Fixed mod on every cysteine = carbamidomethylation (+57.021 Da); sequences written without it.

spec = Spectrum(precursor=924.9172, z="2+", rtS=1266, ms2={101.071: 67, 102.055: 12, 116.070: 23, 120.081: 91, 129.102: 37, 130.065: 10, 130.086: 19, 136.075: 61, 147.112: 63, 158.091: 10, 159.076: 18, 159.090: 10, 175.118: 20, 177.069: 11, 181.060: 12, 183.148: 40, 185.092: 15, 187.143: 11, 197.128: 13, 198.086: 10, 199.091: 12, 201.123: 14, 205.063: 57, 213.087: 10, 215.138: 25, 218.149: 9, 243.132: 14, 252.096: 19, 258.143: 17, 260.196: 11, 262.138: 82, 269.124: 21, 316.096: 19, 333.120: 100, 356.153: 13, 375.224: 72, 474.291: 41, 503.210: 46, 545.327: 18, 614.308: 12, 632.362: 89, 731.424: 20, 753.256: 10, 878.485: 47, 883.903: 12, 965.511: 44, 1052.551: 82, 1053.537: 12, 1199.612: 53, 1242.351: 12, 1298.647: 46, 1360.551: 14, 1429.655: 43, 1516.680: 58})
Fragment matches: 147.112 y1 +K, 262.138 y2 +D, 375.224 y3 +I, 474.291 y4 +V, 545.327 y5 +A, 632.362 y6 +S, 731.424 y7 +V, 878.485 y8 +F, 965.511 y9 +S, 1052.551 y10 +S, 1199.612 y11 +F, 1429.655 y13 +DD, 1516.680 y14 +S, 205.063 b2 +M[Oxidation]G, 333.120 b3 +Q, 129.102 y1-H2O, 130.086 y1-NH3, 269.124 b3-CH4SO, 316.096 b3-NH3, 356.153 b4-CH4SO, 177.069 a2, 159.076 internal SA, 258.143 internal VSA, 101.071 Q immonium, 120.081 F immonium
Potential peptides:
* M[Oxidation]GQSDDFSSFVSAVIDK, 99%
Modified residues: oxidation on M1 | Error: -2.6 ppm | Share of listed intensity explained: 69% | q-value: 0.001 | Protein's organism: Dictyostelium discoideum

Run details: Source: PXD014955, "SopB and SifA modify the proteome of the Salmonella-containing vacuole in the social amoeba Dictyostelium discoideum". The study's record names Dictyostelium discoideum and Salmonella enterica subsp. enterica serovar Typhimurium str. 14028S. The sample: fraction: gel slice 6. Digestion enzyme: trypsin. Peptides were fragmented with HCD and the spectra were recorded on Q Exactive.